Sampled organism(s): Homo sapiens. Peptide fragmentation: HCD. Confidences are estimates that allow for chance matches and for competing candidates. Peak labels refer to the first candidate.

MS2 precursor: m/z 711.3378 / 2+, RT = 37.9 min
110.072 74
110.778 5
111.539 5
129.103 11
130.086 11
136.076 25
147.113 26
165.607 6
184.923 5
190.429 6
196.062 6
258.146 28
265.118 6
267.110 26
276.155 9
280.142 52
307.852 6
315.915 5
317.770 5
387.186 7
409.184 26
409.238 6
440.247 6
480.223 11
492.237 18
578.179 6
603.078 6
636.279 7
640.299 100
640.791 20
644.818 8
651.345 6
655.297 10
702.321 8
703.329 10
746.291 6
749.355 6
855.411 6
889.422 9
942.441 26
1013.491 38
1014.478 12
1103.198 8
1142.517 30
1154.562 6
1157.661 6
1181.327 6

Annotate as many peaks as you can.
147.113 y1 +K, 276.155 y2 +E, 492.237 y4 +SE, 655.297 y5 +Y, 855.411 y7 +SL, 942.441 y8 +S, 1013.491 y9 +A, 1142.517 y10 +E, 640.299 y11^2+ +H, 280.142 b3 +AAH, 409.184 b4 +E, 480.223 b5 +A, 129.103 y1-18, 130.086 y1-17, 258.146 y2-18, 387.186 y3-18, 636.279 b7-18, 749.355 b8-18, 702.321 parent-18^2+, 267.110 int HE, 110.072 H immonium, 136.076 Y immonium

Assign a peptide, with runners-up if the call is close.
AAHEASSLYSEEK [near certain]

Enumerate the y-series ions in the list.
y1, y2, y4, y5, y7, y8, y9, y10 and y11.

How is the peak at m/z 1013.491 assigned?
m/z 1013.491 corresponds to y9, i.e. the last 9 residues (ASSLYSEEK), charge 1+.